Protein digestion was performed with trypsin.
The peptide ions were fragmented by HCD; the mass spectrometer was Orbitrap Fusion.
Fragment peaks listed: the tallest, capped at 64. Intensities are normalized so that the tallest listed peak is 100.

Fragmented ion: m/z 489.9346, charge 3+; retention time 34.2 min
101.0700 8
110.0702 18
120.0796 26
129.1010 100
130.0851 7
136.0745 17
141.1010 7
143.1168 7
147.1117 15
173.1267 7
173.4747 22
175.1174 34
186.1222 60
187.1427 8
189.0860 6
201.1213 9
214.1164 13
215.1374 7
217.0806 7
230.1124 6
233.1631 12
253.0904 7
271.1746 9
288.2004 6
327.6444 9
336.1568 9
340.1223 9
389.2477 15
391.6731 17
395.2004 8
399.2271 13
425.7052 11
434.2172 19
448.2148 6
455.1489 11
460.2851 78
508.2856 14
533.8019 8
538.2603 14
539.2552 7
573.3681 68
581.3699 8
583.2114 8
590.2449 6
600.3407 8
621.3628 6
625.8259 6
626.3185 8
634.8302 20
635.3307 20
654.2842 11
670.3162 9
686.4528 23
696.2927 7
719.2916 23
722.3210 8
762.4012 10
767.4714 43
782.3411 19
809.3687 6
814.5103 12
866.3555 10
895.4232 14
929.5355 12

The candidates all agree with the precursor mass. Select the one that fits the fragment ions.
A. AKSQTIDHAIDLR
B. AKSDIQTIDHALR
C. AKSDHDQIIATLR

C, peptide AKSDHDQIIATLR.

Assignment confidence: confident
Labelled peaks: {"101.0700": "immonium Q", "110.0702": "immonium H", "175.1174": "y1", "186.1222": "y3-H2O^2", "187.1427": "int. TL-CO", "215.1374": "int. TL", "253.0904": "int. DH", "271.1746": "y2-NH3", "288.2004": "y2", "327.6444": "b6^2", "340.1223": "int. SDH", "389.2477": "y3", "391.6731": "b7^2", "448.2148": "b8^2", "455.1489": "int. SDHD", "460.2851": "y4", "533.8019": "y9^2", "539.2552": "b5", "573.3681": "y5", "625.8259": "y11-H2O^2", "626.3185": "y11-NH3^2", "634.8302": "y11^2", "635.3307": "y11^2 13C", "654.2842": "b6", "686.4528": "y6", "782.3411": "b7", "814.5103": "y7", "895.4232": "b8", "929.5355": "y8"}